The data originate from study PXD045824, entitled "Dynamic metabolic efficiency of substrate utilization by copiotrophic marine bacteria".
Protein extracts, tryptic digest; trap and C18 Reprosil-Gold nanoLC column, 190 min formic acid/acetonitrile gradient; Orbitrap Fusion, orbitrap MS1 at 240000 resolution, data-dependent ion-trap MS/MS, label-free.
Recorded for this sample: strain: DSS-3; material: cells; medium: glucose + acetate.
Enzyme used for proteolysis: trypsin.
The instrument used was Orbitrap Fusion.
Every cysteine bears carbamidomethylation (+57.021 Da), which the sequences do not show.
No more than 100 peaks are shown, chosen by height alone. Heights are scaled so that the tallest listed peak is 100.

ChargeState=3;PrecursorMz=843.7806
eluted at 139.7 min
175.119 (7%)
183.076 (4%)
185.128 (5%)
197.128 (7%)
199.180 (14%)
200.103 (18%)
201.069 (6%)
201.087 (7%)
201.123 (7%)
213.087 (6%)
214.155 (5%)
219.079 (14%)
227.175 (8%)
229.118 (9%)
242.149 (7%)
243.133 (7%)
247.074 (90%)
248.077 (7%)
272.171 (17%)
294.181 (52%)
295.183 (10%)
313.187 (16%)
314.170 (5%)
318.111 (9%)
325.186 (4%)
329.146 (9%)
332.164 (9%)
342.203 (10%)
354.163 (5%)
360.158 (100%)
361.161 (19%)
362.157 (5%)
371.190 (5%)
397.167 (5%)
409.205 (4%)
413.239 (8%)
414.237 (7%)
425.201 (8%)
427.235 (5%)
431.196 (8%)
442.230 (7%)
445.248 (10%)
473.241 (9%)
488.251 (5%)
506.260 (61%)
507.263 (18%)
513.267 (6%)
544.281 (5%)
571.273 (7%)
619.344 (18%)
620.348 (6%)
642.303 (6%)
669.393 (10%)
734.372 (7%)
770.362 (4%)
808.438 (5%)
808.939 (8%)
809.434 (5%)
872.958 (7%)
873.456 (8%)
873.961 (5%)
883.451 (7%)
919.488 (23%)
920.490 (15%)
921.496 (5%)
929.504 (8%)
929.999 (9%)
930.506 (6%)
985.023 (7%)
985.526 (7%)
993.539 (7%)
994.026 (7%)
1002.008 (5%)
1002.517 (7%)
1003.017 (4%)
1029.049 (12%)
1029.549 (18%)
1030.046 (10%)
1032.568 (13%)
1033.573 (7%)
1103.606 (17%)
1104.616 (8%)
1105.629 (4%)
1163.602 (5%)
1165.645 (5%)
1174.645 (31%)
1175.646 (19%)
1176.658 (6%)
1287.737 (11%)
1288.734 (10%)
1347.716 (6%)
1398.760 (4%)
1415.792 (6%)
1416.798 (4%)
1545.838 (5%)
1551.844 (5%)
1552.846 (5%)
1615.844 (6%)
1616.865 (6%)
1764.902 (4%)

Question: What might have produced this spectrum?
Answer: MDLIAQLEAEQIAALGKDIPDFK (prob. 99%)

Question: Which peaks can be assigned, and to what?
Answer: 360.158 [b(3)] | 247.074 [b(2)] | 506.260 [y(4)] | 294.181 [y(2)] | 1174.645 [y(11)] | 919.488 [y(8)] | 361.161 [b(3) iso1] | 1175.646 [y(11) iso1] | 507.263 [y(4) iso1] | 619.344 [y(5)] | 200.103 [internal-AQ] | 1029.549 [y(19)²⁺ iso1] | 1103.606 [y(10)] | 313.187 [internal-IAQ] | 920.490 [y(8) iso1] | 199.180 [internal-LI-CO] | 219.079 [a(2)] | 1032.568 [y(9)] | 1029.049 [y(19)²⁺] | 1287.737 [y(12)] | 445.248 [a(4)] | 1288.734 [y(12) iso1] | 342.203 [internal-DLI] | 1030.046 [y(19)²⁺ iso2] | 295.183 [y(2) iso1] | 473.241 [b(4)] | 329.146 [internal-AEQ] | 929.999 [y(17)²⁺ iso1] | 229.118 [internal-DL] | 332.164 [a(3)] | 808.939 [y(15)²⁺ iso1] | 929.504 [y(17)²⁺] | 1104.616 [y(10) iso1] | 227.175 [internal-LI] | 413.239 [internal-DLIA] | 873.456 [y(16)²⁺ iso1] | 201.087 [internal-EA] | 442.230 [internal-AQLE] | 872.958 [y(16)²⁺] | 414.237 [internal-LGKD] | 201.123 [internal-DL-CO] | 243.133 [internal-LE] | 734.372 [y(6)] | 248.077 [b(2) iso1] | 985.526 [y(18)-NH3²⁺ iso1] | 242.149 [internal-QL] | 1033.573 [y(9) iso1] | 985.023 [y(18)-NH3²⁺] | 993.539 [y(18)²⁺] | 1176.658 [y(11) iso2] | 930.506 [y(17)²⁺ iso2] | 620.348 [y(5) iso1] | 213.087 [internal-PD] | 1415.792 [y(13)] | 921.496 [y(8) iso2] | 808.438 [y(15)²⁺] | 214.155 [internal-QL-CO] | 488.251 [y(4)-H2O] | 371.190 [internal-QLE] | 185.128 [internal-IA] | 873.961 [y(16)²⁺ iso2] | 314.170 [internal-LEA] | 809.434 [y(15)²⁺ iso2] | 544.281 [b(5)] | 183.076 [internal-EA-H2O] | 1416.798 [y(13) iso1] | 409.205 [y(3)] | 1398.760 [y(13)-NH3] | 1105.629 [y(10) iso2]

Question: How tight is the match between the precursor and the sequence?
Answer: The theoretical value, m/z 843.7805, yields a relative error of +0.1 ppm.

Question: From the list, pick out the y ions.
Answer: y2, y3, y4, y5, y6, y8, y9, y10, y11, y12, y13, y15, y16, y17, y18 and y19.

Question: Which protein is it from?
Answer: Large ribosomal subunit protein bL19 (rplS, Q5LNE8, Ruegeria pomeroyi), residues 1 to 23.

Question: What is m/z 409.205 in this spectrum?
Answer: Peak at m/z 409.205, assigned y(3): the last 3 residues (DFK), charge 1+.